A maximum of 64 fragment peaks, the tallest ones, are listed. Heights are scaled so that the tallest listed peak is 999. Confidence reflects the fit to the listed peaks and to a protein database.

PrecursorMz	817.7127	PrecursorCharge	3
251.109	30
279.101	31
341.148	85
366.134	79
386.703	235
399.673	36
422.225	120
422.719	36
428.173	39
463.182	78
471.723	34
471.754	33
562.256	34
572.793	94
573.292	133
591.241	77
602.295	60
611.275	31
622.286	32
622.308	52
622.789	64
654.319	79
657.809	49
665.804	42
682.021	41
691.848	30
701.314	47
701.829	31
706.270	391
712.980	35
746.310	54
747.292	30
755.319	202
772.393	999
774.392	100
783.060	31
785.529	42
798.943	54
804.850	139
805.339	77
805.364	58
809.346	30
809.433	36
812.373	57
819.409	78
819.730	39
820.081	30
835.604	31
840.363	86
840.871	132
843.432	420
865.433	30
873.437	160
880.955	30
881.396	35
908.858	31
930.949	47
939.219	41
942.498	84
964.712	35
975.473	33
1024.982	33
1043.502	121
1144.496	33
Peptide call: DYSPQDPGNGLYW[+15.9949]VAPLNTDGR - fairly high
Mods: oxidation on W13
Monoisotopic mass: 2450.1139 Da
Mass error: +1.0 ppm
Intensity explained: 61%
Bond coverage: 11 of 21
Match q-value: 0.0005
Observed mass: 2450.116 Da
Residues whose order the peaks leave open: D1-Y2, P7-L11, P16-L17, N18-R22
Fragment annotation:
mz,ion
772.393,y(7)
843.432,y(8)
706.270,b(6)
386.703,y(7)²⁺
873.437,y(16)²⁺
573.292,y(10)²⁺ M+1
1043.502,y(19)²⁺
422.225,y(8)²⁺
572.793,y(10)²⁺
341.148,internal PQD
942.498,y(9)
366.134,b(3)
654.319,y(11)²⁺
463.182,b(4)
591.241,b(5)
602.295,internal PGNGLY
930.949,y(17)²⁺
562.256,y(5)
471.754,y(9)²⁺
1144.496,b(11)
279.101,b(2)

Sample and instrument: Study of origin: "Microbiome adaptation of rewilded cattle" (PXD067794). Origin (species): Bos taurus. The sample: material: feces; setting: rewilded free-ranging herd, forest and coastal foraging; extract: microbial cell protein, in-gel tryptic digest. The protease used was trypsin. Measurements were performed with timsTOF Pro as the instrument.